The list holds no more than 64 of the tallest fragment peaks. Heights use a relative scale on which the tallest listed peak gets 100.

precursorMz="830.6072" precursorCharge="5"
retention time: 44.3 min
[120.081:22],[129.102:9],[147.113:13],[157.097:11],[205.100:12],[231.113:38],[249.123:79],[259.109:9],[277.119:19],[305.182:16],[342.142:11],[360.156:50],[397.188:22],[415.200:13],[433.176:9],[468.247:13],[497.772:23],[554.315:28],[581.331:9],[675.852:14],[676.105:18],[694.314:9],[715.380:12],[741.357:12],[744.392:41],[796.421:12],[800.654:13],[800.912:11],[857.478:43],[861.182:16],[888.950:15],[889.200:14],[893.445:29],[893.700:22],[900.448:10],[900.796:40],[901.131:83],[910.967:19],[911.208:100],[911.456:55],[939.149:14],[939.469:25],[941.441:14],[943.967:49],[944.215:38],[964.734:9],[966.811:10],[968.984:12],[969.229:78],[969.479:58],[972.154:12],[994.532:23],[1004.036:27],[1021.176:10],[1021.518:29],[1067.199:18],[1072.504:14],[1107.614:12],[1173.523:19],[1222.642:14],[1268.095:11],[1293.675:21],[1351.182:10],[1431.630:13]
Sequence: EFTMAEIEHFVDPSEKDHPKFQNVADLHLYLYSAK, 99%
Mods: none
Explained intensity: 47%
Cleavages seen: 18 of 34
Protein's organism: Homo sapiens
Stretches of unproven order: E1-F2, T3-H9, P13-E15, K16-D17, P19-V24, S33-A34
Interpreted peaks: 120.081 imm F; 129.102 y1-18; 147.113 y1; 249.123 a2; 259.109 b2-18; 277.119 b2; 305.182 y3; 360.156 b3-18; 433.176 int. TMAE; 468.247 y4; 497.772 y8(2+); 554.315 y9(2+); 581.331 y5; 694.314 int. PSEKDH; 715.380 y18(3+); 744.392 y6; 796.421 y20(3+); 857.478 y7; 900.796 y23(3+); 901.131 y23(3+) iso1; 939.149 y24(3+); 972.154 y25(3+); 994.532 y8; 1004.036 y17(2+); 1021.176 y26(3+); 1021.518 y26(3+) iso1; 1107.614 y9; 1222.642 y10; 1293.675 y11; 1431.630 b12-18

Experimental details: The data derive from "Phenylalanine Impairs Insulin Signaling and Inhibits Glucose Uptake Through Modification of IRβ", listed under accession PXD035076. This one is from Homo sapiens. Enzyme used for proteolysis: trypsin. These are HCD spectra acquired on Orbitrap Fusion Lumos.